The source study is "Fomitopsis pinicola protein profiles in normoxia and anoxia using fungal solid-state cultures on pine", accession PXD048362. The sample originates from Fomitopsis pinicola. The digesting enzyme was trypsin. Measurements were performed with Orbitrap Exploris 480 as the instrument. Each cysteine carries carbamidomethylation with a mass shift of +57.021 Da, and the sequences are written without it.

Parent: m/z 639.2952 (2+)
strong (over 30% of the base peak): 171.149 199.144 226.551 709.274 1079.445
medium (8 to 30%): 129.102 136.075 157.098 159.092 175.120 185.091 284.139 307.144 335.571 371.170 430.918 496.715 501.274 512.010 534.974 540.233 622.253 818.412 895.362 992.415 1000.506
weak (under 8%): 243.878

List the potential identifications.
VVSPWSAEDCK (0.99)

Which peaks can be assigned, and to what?
129.102 = y(1)-H2O; 157.098 = internal SP-CO; 159.092 = W immonium; 171.149 = a(2); 185.091 = internal SP; 199.144 = b(2); 284.139 = internal PW; 307.144 = y(2); 371.170 = internal SPW; 496.715 = y(8) 2+; 540.233 = y(9) 2+; 622.253 = y(5); 709.274 = y(6); 895.362 = y(7); 992.415 = y(8); 1079.445 = y(9)

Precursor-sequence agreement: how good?
The expected m/z is 639.2952, making the error 0.0 ppm.

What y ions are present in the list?
y2, y5, y6, y7, y8 and y9.

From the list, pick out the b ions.
b2.

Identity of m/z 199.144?
m/z 199.144 is identified as b(2), representing the first 2 residues (VV), charge 1+.